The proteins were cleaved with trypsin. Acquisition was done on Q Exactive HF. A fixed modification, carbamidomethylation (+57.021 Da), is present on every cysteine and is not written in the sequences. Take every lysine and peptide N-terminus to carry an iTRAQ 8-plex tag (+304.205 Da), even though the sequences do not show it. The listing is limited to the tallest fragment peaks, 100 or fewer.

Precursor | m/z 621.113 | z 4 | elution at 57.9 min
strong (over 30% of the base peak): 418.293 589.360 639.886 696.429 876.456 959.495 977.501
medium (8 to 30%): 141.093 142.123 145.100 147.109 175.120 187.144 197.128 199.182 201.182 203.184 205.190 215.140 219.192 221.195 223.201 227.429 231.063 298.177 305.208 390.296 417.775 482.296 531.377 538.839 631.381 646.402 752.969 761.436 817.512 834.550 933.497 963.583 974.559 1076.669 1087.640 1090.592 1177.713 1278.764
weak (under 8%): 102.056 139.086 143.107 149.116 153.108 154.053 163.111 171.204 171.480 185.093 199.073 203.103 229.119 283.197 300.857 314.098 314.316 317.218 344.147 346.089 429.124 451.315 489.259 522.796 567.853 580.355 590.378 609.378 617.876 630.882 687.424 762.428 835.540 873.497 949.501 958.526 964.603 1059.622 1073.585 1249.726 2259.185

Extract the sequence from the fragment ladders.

For the precursor at m/z 621.113 in charge state 4+, the neutral mass is 2480.423 Da.

From the C-terminus, the y series, with water plus one proton (19.018) as its origin:
y1 175.120: +156.102 = R
y? 834.550: +659.430 = residues not identified by this step
y? 963.583: +129.033 = E
y? 1076.669: +113.086 = L/I
y? 1177.713: +101.044 = T
y? 1278.764: +101.051 = T
What remains between the final y ion and the whole peptide (MH+)? 1202.67 = residues not identified by this step

b series, N-terminal end first, starting from the mass of a proton (1.007):
b1 418.293: +417.286 = L/I with the terminal +304.21
b2 531.377: +113.084 = L/I
b3 646.402: +115.025 = D
b4 761.436: +115.034 = D
b5 876.456: +115.020 = D
b6 977.501: +101.045 = T
b7 1090.592: +113.091 = L/I

From b 1090.592, y 1278.764 and the neutral mass: 113.08 = L/I

These singly charged ions give only part of the sequence: LLDDDTLLTTLE<gap 659.430>R. Each L may be isoleucine.

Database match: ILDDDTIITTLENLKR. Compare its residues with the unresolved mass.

659.430 = NLK(+304.21) (calculated 659.427)
Calculated mass 2480.431 Da; observed 2480.423 Da.

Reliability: almost certain
Fragment assignments: 102.06 immonium E | 175.12 y1+ | 185.09 TT-H2O internal | 187.14 TI-CO internal | 197.13 TI-H2O internal | 203.10 TT internal | 215.14 TI internal | 229.12 LD internal | 231.06 DD internal | 344.15 LDD internal | 346.09 DDD internal | 390.30 a1+ | 417.78 y4++ | 418.29 b1+ | 482.30 y5++ | 531.38 b2+ | 538.84 y6++ | 580.36 y7-H2O++ | 589.36 y7++ | 630.88 y8-H2O++ | 631.38 y8-NH3++ | 639.89 y8++ | 646.40 b3+ | 687.42 y9-H2O++ | 696.43 y9++ | 752.97 y10++ | 761.44 b4+ | 817.51 y4-NH3+ | 834.55 y4+ | 876.46 b5+ | 959.50 b6-H2O+ | 963.58 y5+ | 977.50 b6+ | 1076.67 y6+ | 1090.59 b7+ | 1177.71 y7+ | 1278.76 y8+